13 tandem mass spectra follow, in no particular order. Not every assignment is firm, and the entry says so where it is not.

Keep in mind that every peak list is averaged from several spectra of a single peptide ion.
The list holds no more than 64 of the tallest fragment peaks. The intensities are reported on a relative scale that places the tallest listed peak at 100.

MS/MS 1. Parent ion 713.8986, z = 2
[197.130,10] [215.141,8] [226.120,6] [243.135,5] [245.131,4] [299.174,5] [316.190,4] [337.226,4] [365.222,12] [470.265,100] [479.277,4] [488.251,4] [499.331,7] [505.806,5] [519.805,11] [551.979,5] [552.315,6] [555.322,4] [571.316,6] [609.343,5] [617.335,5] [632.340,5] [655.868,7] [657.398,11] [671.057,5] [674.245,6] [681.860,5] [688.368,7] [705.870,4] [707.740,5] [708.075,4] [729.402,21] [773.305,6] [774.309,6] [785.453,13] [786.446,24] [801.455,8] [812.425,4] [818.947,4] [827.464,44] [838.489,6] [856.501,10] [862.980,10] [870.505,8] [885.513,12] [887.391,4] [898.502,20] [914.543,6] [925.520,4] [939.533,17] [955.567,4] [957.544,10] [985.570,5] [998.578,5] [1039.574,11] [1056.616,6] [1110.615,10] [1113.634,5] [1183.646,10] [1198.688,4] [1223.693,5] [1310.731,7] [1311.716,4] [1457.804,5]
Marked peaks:
488.251: y4
688.368: y6 +SL
801.455: y7 +L
914.543: y8 +I
985.570: y9 +A
1056.616: y10 +A
243.135: b2 +LE
1039.574: y10-NH3
519.805: y10-H2O++
609.343: b6-NH3
215.141: a2
Best match: LEQAAILSLSPER
ID confidence: secure
Other possibilities: none in contention

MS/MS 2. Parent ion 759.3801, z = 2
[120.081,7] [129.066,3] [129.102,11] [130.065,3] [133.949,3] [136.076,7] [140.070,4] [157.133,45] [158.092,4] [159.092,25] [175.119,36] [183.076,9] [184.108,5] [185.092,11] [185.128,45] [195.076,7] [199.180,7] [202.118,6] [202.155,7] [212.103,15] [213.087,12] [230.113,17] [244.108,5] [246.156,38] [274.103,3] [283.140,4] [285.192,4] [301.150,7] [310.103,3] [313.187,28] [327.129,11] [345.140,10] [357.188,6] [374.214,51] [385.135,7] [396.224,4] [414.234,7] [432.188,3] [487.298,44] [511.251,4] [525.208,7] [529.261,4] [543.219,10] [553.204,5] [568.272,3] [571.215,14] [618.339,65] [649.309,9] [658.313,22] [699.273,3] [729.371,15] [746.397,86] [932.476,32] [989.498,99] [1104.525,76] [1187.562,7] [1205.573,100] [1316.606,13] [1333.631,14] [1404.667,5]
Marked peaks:
175.119: y1 +R
246.156: y2 +A
374.214: y3 +Q
487.298: y4 +L
618.339: y5 +M
746.397: y6 +Q
932.476: y7 +W
989.498: y8 +G
1104.525: y9 +D
1205.573: y10 +T
1333.631: y11 +Q
1404.667: y12 +A
185.128: b2 +LA
313.187: b3 +Q
414.234: b4 +T
529.261: b5 +D
158.092: y1-NH3
357.188: y3-NH3
729.371: y6-NH3
1187.562: y10-H2O
1316.606: y11-NH3
658.313: y11-H2O++
396.224: b4-H2O
511.251: b5-H2O
568.272: b6-H2O
157.133: a2
285.192: a3
202.118: int(QT-CO)
212.103: int(QT-H2O)
230.113: int(QT)
244.108: int(GW)
274.103: int(TDG)
283.140: int(AQT-H2O)
301.150: int(AQT)
327.129: int(QTD-H2O)
345.140: int(QTD)
159.092: immonium W
Best match: LAQTDGWQMLQAR
ID confidence: secure
Other possibilities: none in contention

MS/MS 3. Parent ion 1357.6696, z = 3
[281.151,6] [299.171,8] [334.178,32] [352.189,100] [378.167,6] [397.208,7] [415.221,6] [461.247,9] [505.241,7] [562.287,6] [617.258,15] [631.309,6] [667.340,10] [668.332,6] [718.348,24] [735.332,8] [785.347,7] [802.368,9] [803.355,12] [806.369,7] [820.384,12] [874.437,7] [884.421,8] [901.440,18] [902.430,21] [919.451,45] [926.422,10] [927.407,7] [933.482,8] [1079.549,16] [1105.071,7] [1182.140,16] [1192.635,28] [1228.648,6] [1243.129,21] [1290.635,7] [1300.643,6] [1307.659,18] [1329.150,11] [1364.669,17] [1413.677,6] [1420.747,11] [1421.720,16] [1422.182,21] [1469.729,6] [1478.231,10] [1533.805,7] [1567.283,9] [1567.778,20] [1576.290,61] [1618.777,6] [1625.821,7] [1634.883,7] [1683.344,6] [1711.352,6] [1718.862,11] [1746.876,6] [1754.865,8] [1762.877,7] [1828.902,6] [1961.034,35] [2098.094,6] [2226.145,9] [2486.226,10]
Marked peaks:
461.247: y4
718.348: y6 +QE
1079.549: y9 +FTI
1192.635: y10 +L
1307.659: y11 +D
1420.747: y12 +L
1533.805: y13 +L
1634.883: y14 +T
1961.034: y17 +PTQ
2098.094: y18 +H
2226.145: y19 +Q
1243.129: y22++ +GSN[+0.9840]
1300.643: y23++ +D
1329.150: y24++ +G
1364.669: y25++ +A
1422.182: y26++ +N[+0.9840]
1683.344: y31++
1828.902: y34++ +FSG
415.221: b4
562.287: b5 +F
820.384: b8 +SGN
919.451: b9 +V
1228.648: b12 +PVL
1290.635: y11-NH3
1105.071: y19-NH3++
1413.677: y26-NH3++
1469.729: y27-H2O++
1567.778: y29-H2O++
1746.876: y33-NH3++
397.208: b4-H2O
631.309: b6-H2O
802.368: b8-H2O
803.355: b8-NH3
901.440: b9-H2O
902.430: b9-NH3
378.167: int(TEF)
Best match: LATEFSGNVPVLN[+0.9840]AGDGSN[+0.9840]QHPTQTLLDLFTIQETQGR
ID confidence: secure
Other possibilities: none in contention

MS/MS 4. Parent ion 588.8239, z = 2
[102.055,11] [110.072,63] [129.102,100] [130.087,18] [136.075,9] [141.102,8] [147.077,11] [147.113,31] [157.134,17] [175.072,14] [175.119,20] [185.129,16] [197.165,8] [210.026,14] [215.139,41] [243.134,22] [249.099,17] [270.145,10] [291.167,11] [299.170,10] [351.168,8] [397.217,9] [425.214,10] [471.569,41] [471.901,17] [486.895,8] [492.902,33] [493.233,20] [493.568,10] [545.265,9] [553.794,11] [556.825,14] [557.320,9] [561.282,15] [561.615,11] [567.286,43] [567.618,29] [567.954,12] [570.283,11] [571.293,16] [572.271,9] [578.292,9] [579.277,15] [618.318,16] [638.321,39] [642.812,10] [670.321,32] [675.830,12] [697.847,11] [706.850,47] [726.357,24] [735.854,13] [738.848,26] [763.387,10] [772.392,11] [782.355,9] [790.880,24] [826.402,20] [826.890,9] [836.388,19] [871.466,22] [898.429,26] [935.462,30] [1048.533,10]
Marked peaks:
175.119: y1 +R
579.277: y5
836.388: y8 +ADA
935.462: y9 +V
1048.533: y10 +I
561.282: y5-H2O
772.392: y8-CH4SO
871.466: y9-CH4SO
291.167: b6-NH3++
493.233: b10-NH3++
556.825: p-CH4SO++
557.320: p-CH4SO++ M+1
Best match: KIVADAM[+15.9949]GSLR
ID confidence: probable
Other possibilities: none in contention

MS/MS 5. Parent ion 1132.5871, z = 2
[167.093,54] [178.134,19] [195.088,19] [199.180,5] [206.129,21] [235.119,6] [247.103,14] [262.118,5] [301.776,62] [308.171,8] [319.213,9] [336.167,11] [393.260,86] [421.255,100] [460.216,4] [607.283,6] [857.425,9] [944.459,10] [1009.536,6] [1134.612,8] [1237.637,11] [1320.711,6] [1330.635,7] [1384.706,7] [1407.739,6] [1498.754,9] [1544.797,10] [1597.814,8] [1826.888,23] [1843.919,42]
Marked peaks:
247.103: y2 +NN
460.216: y4 +NV
607.283: y5 +F
857.425: y7 +HL
944.459: y8 +S
1330.635: y12
1843.919: y17
421.255: b4
1134.612: b11
1320.711: b13 +SV
1407.739: b14 +S
1544.797: b15 +H
1009.536: b19++
1826.888: y17-NH3
199.180: a2
393.260: a4
167.093: int(GH-CO)
195.088: int(GH)
235.119: int(HP)
262.118: int(FN)
308.171: int(IGH)
336.167: int(HPT)
Best match: LIGHPTTTLAESVSHLFNVNN
ID confidence: probable
Other possibilities: none in contention

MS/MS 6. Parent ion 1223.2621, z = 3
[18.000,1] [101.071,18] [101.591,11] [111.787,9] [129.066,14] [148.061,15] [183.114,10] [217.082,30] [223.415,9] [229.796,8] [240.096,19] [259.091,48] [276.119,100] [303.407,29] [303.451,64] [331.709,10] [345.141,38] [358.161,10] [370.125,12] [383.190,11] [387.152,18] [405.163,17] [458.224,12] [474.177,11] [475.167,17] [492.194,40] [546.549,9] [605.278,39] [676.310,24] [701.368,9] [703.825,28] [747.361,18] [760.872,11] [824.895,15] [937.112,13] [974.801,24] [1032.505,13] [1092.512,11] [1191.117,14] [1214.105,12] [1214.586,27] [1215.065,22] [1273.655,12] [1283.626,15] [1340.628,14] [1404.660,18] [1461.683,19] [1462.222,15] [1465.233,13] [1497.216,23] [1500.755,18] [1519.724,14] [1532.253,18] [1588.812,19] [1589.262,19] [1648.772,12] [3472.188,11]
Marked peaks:
148.061: y1 +E
276.119: y2 +Q
405.163: y3 +E
492.194: y4 +S
605.278: y5 +L
676.310: y6 +A
747.361: y7 +A
358.161: b3 +LDE
703.825: b12++
1519.724: b13 +I
1648.772: b14 +E
824.895: b14++
1340.628: b23++
1404.660: b24++ +Q
1532.253: b27++ +LAA
1588.812: b28++ +L
259.091: y2-NH3
387.152: y3-H2O
474.177: y4-H2O
475.167: y4-NH3
217.082: int(SE)
345.141: int(SEQ)
458.224: int(LSEQ)
101.071: immonium Q
Best match: LDEVM[+15.9949]EGKLDM[+15.9949]LIEPIIQEHQADQLAALSEQE
ID confidence: probable
Other possibilities: none in contention

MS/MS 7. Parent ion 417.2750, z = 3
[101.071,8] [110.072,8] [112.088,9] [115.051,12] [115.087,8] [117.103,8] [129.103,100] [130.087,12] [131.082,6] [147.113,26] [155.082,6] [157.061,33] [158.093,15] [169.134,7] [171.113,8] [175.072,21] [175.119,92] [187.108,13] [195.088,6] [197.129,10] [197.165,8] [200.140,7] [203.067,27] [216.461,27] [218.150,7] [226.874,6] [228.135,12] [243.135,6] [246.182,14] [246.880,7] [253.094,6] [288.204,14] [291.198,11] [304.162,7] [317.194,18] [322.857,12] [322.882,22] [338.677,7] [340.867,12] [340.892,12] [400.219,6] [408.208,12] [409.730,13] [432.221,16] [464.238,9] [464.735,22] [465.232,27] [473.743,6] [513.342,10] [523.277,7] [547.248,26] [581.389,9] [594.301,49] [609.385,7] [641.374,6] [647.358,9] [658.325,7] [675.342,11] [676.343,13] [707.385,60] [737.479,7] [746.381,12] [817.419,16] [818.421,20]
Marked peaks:
147.113: y1 +K
218.150: y2 +A
513.342: y5 +PVV
609.385: b5
737.479: b6 +K
129.103: y1-H2O
130.087: y1-NH3
200.140: y2-H2O
581.389: a5
101.071: immonium Q
112.088: immonium R-NH3
Best match: KRQPVKPVVAK
ID confidence: probable
Other possibilities: none in contention

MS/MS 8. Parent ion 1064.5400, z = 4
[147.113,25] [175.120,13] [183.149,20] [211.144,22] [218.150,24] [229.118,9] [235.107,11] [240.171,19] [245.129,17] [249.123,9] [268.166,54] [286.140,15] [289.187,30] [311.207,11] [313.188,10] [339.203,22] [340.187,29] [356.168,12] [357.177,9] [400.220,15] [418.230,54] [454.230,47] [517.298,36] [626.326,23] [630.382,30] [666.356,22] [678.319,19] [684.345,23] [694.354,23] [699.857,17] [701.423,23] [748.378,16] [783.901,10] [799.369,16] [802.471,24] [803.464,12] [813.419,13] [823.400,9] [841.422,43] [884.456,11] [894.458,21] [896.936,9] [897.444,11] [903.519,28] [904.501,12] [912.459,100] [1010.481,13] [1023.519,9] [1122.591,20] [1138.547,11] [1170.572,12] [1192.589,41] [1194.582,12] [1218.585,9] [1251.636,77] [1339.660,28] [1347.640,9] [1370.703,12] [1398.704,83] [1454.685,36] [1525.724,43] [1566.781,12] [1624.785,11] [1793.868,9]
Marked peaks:
229.118: b2 +LD
286.140: b3 +G
357.177: b4 +A
694.354: b7 +SLH
841.422: b8 +F
912.459: b9 +A
1122.591: b11 +PL
1251.636: b12 +E
626.326: b12++
1398.704: b13 +F
699.857: b13++
748.378: b14++ +P
1566.781: b15 +A
783.901: b15++
666.356: a7
813.419: a8
884.456: a9
1370.703: a13
268.166: int(PAV)
339.203: int(PAVA)
340.187: int(PLE)
356.168: int(HFA)
400.220: int(EAAK)
454.230: int(PAVAD)
Best match: LDGASLHFAPLEFPAVADFEC[+57.0215]TTALVEAAKSIGATAHVGVTA
ID confidence: probable
Other possibilities: none in contention

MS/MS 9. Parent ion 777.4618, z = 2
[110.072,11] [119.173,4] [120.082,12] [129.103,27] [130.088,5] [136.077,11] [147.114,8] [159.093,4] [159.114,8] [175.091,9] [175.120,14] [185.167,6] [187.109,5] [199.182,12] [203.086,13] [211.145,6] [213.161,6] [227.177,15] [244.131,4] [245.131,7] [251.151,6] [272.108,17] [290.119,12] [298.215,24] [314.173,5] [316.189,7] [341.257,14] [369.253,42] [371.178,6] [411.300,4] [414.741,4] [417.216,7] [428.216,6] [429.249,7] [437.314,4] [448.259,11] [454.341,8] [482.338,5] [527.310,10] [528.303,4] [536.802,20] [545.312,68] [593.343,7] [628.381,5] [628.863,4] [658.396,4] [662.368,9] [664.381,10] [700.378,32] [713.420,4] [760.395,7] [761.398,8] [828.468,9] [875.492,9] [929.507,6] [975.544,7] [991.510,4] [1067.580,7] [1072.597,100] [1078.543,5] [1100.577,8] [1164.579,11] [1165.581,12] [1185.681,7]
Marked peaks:
175.120: y1 +R
700.378: y7
828.468: y8 +K
414.741: y8++
975.544: y9 +F
1072.597: y10 +P
536.802: y10++
1185.681: y11 +L
593.343: y11++
628.863: y12++ +A
664.381: y13++ +A
227.177: b2 +LL
298.215: b3 +A
369.253: b4 +A
482.338: b5 +L
199.182: a2
341.257: a4
454.341: a5
211.145: int(LP)
245.131: int(PF)
429.249: int(ALPF)
120.082: immonium F
Best match: LLAALPFKPTGAQAR
ID confidence: secure
Other possibilities: none in contention

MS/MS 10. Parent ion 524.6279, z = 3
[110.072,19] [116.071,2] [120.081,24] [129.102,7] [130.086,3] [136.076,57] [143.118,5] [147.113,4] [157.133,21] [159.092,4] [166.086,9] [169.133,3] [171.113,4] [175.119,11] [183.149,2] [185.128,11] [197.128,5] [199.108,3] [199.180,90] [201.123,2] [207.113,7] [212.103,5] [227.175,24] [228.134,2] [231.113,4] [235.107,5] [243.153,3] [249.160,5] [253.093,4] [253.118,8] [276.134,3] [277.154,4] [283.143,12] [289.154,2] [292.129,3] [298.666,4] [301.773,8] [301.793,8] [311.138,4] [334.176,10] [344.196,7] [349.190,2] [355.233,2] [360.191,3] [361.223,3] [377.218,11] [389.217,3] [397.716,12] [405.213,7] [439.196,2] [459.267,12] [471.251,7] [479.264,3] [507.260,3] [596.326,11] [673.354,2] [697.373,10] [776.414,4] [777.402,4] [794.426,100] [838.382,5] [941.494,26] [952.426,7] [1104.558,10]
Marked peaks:
175.119: y1 +R
459.267: y4 +GNI
596.326: y5 +H
298.666: y5++
697.373: y6 +T
349.190: y6++
794.426: y7 +P
397.716: y7++
941.494: y8 +F
471.251: y8++
1104.558: y9 +Y
673.354: y12++ +AGL
227.175: b2 +LI
355.233: b4 +AG
776.414: y7-H2O
777.402: y7-NH3
199.180: a2
143.118: int(GL-CO)
157.133: int(IA-CO)
171.113: int(GL)
185.128: int(IA)
199.108: int(PT)
228.134: int(NI)
249.160: int(LY-CO)
277.154: int(LY)
283.143: int(YF-CO)
311.138: int(YF)
334.176: int(GLY)
405.213: int(AGLY)
110.072: immonium H
120.081: immonium F
136.076: immonium Y
Best match: LIAGLYFPTHGNIR
ID confidence: secure
Other possibilities: none in contention

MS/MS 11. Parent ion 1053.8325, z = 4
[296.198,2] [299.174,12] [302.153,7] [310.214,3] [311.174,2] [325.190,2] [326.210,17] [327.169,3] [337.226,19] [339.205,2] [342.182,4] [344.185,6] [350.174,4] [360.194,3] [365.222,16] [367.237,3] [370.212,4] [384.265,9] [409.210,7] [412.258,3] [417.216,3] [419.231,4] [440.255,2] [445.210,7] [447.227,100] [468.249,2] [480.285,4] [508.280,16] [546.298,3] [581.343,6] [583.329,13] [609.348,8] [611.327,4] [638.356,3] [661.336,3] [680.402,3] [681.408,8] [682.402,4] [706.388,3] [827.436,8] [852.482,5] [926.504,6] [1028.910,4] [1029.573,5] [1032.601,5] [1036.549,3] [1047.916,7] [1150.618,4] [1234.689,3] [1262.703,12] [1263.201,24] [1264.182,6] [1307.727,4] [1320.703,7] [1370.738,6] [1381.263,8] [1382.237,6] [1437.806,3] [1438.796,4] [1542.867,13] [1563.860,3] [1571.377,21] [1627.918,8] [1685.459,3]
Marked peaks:
1307.727: y22++
1381.263: y23++ +F
1437.806: y24++ +L
1542.867: y26++ +PL
1028.910: y26+++
1571.377: y27++ +G
1047.916: y27+++
1627.918: y28++ +L
299.174: b4
412.258: b5 +I
384.265: a5
Best match: LGAGIAMSGSLLGPLLFFILFNLVRLATRYYGVAYGYSK
ID confidence: uncertain
Other possibilities: none in contention

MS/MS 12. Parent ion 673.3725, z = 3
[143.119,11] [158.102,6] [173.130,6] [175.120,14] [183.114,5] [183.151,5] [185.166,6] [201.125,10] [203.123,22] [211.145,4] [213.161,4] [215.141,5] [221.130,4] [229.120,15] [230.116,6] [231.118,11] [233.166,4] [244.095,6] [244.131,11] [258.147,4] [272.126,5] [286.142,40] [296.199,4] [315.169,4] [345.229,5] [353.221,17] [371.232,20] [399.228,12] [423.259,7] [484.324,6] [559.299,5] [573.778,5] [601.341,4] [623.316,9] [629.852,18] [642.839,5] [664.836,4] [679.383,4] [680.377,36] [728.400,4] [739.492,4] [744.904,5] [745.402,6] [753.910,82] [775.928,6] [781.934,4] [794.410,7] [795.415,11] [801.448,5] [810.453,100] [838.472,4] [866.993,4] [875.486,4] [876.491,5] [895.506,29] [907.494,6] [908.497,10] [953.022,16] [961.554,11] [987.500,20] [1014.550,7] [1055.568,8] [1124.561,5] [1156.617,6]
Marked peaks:
175.120: y1 +R
423.259: y7++
601.341: y11++
629.852: y12++ +G
680.377: y13++ +T
753.910: y14++ +F
810.453: y15++ +I
866.993: y16++ +I
895.506: y17++ +G
953.022: y18++ +D
229.120: b2 +LD
286.142: b3 +G
399.228: b4 +I
744.904: y14-H2O++
745.402: y14-NH3++
801.448: y15-H2O++
201.125: a2
258.147: a3
371.232: a4
244.095: int(EN)
Best match: LDGIIFTGGIGENSSLIRR
ID confidence: secure
Other possibilities: none in contention

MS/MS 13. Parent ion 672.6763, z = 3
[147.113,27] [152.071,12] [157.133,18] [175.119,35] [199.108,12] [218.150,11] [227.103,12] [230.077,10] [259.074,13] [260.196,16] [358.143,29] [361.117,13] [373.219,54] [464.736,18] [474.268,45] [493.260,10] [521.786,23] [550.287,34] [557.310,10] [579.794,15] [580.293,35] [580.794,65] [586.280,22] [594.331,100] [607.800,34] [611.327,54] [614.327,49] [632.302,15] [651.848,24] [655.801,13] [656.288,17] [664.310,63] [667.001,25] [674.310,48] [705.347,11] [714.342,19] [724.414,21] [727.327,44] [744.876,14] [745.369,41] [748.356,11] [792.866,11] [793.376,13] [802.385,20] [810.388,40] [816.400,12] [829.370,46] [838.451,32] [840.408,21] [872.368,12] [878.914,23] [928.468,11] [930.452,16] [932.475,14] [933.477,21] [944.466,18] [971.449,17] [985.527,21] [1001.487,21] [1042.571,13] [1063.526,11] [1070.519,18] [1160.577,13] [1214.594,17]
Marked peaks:
147.113: y1 +K
260.196: y2 +I
594.331: y10++
651.848: y11++ +N[+0.9840]
744.876: y13++ +AN[+0.9840]
802.385: y14++ +D
944.466: y17++ +GNL
714.342: b7
829.370: b8 +N[+0.9840]
810.388: b15++
878.914: b16++ +H
667.001: p-NH3+++
Best match: KGNLDAN[+0.9840]N[+0.9840]YRTGIAEHIK
ID confidence: probable
Other possibilities: none in contention

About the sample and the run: Origin (species): Escherichia coli. Tandem mass spectra were obtained by HCD.